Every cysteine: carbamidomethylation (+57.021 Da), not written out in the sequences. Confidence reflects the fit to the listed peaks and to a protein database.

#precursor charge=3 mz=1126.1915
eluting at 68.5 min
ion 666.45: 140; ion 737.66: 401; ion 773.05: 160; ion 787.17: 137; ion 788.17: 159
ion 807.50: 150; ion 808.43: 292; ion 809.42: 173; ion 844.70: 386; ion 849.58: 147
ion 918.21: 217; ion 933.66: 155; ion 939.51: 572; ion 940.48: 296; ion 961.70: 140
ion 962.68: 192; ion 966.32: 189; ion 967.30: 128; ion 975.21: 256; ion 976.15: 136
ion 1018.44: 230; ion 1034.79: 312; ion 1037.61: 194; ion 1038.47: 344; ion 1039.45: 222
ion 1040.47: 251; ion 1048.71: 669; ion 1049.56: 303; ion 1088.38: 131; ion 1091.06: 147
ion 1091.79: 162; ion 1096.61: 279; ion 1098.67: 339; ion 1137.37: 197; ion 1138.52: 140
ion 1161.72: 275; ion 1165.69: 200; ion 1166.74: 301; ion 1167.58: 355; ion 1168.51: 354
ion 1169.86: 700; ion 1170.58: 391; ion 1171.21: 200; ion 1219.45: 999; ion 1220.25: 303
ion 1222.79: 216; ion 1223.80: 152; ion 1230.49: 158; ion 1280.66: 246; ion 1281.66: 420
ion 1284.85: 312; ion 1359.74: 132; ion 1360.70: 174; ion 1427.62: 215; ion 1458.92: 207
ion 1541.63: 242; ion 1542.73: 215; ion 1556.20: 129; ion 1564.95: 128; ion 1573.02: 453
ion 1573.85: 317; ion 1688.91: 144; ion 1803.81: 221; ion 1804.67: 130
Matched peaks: 808.43 y(7), 939.51 y(8) +M, 1038.47 y(9) +V, 1167.58 y(10) +E, 1280.66 y(11) +L, 1427.62 y(12) +F, 1541.63 y(13) +N, 1803.81 y(15) +DF, 849.58 b(7), 962.68 b(8) +L, 1166.74 b(10) +GF, 1360.70 b(12) +GH, 1219.45 b(21)^2, 1458.92 b(25)^2, 1096.61 b(19)-18^2, 844.70 y(14)^2 or b(15)^2, 1688.91 b(15) or y(14), 809.42 y(7) isotope, 940.48 y(8) isotope, 1039.45 y(9) isotope, 1542.73 y(13) isotope, 1804.67 y(15) isotope
Candidates, best first:
  GRFPLYN[Deamidated]LGFGHNVDFNFLEVMSMENN[Deamidated]GR (0.55)
  GRFPLYNLGFGHN[Deamidated]VDFNFLEVMSMENN[Deamidated]GR (0.25)

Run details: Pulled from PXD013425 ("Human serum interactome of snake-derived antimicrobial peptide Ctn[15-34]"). Species sampled: Homo sapiens. The protease used was trypsin. Mass spectrometer LTQ Orbitrap Velos, fragmentation CID. Expect fragment mass errors of up to 0.5 m/z.